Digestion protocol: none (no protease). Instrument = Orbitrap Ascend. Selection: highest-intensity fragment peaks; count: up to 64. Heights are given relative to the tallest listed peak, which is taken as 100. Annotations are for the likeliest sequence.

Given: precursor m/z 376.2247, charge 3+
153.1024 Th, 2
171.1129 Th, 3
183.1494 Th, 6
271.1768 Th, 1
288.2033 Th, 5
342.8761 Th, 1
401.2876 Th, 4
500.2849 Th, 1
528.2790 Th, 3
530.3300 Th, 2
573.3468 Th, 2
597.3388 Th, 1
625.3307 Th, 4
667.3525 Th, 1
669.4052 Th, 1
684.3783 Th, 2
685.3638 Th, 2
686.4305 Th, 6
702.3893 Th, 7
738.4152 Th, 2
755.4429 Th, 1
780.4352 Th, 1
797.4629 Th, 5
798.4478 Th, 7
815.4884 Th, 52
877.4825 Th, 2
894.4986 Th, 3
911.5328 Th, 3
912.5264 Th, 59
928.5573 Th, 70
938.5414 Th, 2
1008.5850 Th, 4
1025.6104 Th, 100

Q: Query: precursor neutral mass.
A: Subtract 1.00728 from the m/z and multiply the result by 3: 1125.652 Da.

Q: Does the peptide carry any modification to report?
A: No modification to report.

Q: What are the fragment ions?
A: 288.20 (y2) | 401.29 (y3) | 530.33 (y4) | 686.43 (y5) | 928.56 (y7) | 1025.61 (y8) | 597.34 (b5) | 271.18 (y2-17) | 669.41 (y5-17) | 797.46 (y6-18) | 798.45 (y6-17) | 911.53 (y7-17) | 1008.59 (y8-17) | 171.11 (a2) | 528.28 (internal-IERE) | 625.33 (internal-PIERE) | 738.42 (internal-PIEREI)

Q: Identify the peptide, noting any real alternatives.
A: {"TPIEREIRL": "99%"}

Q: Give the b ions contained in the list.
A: b5.

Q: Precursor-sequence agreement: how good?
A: Theoretical m/z = 376.2241, thus error = +1.5 ppm.

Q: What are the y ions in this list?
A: y2, y3, y4, y5, y7 and y8.

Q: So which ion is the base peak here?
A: m/z 1025.6104: y8, the last 8 residues (PIEREIRL), charge 1+.